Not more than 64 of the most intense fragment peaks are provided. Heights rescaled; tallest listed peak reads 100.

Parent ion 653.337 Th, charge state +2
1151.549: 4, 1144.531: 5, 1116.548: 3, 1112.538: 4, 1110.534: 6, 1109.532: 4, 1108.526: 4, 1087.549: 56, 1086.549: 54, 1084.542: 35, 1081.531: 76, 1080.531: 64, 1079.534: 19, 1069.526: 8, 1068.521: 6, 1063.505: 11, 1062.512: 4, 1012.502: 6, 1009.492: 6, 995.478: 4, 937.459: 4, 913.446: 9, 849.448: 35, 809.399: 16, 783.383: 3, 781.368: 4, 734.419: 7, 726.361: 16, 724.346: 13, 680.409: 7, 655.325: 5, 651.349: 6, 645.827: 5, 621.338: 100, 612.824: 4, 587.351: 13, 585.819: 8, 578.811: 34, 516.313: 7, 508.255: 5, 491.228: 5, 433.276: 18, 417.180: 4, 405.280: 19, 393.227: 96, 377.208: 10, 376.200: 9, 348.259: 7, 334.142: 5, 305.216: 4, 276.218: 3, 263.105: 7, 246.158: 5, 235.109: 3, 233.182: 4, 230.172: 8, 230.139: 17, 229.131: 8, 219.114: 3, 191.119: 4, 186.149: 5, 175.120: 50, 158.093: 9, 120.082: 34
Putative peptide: (tmtpro)-QM(ox)AFDFAR (confidence 99%)
Monoisotopic mass: 1304.6508 Da | Explained intensity: 47% | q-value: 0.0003 | Protein: Clathrin coat assembly protein AP180 (Snap91, Q61548) | Position in protein: 140-147 | Protein's organism: Mus musculus
Peak identities: 120.082 immonium F | 158.093 y1-NH3 | 175.120 y1 | 229.131 y2-NH3 | 246.158 y2 | 305.216 intact tag | 334.142 AFD internal | 376.200 y3-NH3 | 393.227 y3 | 405.280 a1 | 433.276 b1 | 491.228 y4-NH3 | 508.255 y4 | 516.313 b2-CH4SO | 587.351 b3-CH4SO | 621.338 p-CH4SO(2+) | 651.349 b3 | 655.325 y5 | 726.361 y6 | 734.419 b4-CH4SO | 809.399 y7-CH4SO | 849.448 b5-CH4SO | 913.446 b5

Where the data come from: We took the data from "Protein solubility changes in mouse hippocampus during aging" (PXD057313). organism=Mus musculus. Conditions of this sample: run type: fraction series; material: hippocampus; fraction: 1. Protease: trypsin. Instrument and fragmentation method: Orbitrap Exploris 480, HCD.